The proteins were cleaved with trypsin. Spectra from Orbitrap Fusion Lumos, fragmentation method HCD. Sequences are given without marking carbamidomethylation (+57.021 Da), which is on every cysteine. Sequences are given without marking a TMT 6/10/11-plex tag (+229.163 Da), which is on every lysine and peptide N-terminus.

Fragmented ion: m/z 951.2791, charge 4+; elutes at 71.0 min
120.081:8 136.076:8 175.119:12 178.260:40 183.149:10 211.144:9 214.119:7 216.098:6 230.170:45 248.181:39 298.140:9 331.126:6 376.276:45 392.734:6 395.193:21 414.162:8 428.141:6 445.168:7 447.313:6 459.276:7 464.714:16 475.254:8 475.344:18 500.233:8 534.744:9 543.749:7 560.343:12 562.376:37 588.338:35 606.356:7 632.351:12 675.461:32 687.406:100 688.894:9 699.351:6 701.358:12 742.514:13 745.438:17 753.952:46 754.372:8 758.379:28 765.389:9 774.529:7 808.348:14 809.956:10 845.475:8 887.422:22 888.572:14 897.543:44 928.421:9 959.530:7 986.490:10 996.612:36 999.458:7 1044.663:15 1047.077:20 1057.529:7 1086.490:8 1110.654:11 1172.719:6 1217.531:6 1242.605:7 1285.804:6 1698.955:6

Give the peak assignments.
376.276 -> y(1) | 475.344 -> y(2) | 562.376 -> y(3) | 675.461 -> y(4) | 774.529 -> y(5) | 888.572 -> y(6) | 1044.663 -> y(8) | 1172.719 -> y(9) | 1285.804 -> y(10) | 1698.955 -> y(14) | 1047.077 -> y(18)++ | 475.254 -> b(2) | 588.338 -> b(3) | 687.406 -> b(4) | 897.543 -> b(6) | 996.612 -> b(7) | 1110.654 -> b(8) | 560.343 -> a(3) | 183.149 -> internal PI-CO | 211.144 -> internal PI | 214.119 -> internal VN | 216.098 -> internal NT | 298.140 -> internal PAE | 331.126 -> internal TND | 395.193 -> internal PPAE | 414.162 -> internal PNSD | 445.168 -> internal NTND | 230.170 -> cleaved tag

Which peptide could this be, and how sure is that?
MNIVPIVNTNDAVVPPAEPNSDLQGVNVISVK, 99%

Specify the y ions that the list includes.
y1, y2, y3, y4, y5, y6, y8, y9, y10, y14 and y18.